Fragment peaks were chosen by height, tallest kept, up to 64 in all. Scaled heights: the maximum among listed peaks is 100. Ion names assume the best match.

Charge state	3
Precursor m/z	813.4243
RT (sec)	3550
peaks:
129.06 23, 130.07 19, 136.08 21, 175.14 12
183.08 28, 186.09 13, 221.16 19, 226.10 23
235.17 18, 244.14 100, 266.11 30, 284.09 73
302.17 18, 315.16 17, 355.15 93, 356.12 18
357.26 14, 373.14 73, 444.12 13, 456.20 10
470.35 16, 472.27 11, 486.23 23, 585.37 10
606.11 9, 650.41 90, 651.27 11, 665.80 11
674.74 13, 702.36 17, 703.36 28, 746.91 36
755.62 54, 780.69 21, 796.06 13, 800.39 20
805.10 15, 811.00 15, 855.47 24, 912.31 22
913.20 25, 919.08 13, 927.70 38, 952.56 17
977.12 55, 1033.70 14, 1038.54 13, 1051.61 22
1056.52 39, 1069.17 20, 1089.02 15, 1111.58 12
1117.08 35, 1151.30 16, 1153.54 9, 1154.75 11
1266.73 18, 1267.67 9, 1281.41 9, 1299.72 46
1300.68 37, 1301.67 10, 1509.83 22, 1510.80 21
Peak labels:
y1-H2O: 129.06
b2-H2O: 183.08
y2-H2O: 226.10
y2: 244.14
b3-H2O: 284.09
b3: 302.17
b4-H2O: 355.15
b4-H2O M+1: 356.12
y3: 357.26
b4: 373.14
b5: 486.23
y12²⁺: 650.41
y14²⁺: 755.62
b8: 800.39
y15-H2O²⁺: 811.00
y18²⁺: 977.12
y19²⁺: 1033.70
y20²⁺: 1069.17
b21-H2O²⁺: 1089.02
y12: 1299.72
y12 M+1: 1300.68
y14: 1509.83
y14 M+1: 1510.80
Sequence: (ac)-ASTAIENAEPIPSDCKGNLKIPK (firm, 99%)
Formula: C105H176N28O36S | Backbone bonds with an ion: 8 of 22 | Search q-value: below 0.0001

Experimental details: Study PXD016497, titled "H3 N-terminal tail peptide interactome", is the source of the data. Organism of origin: Xenopus laevis. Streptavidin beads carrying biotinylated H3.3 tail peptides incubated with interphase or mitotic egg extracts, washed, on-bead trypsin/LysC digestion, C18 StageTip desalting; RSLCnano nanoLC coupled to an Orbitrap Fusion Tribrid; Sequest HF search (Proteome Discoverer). Experimental condition: material: egg extract; extract: biotinylated H3.3 N-terminal tail peptide pull-down, streptavidin beads. Proteins were subjected to digestion with trypsin. Fragmentation type: HCD. Fragments were measured at unit resolution, so match them within 0.5 m/z.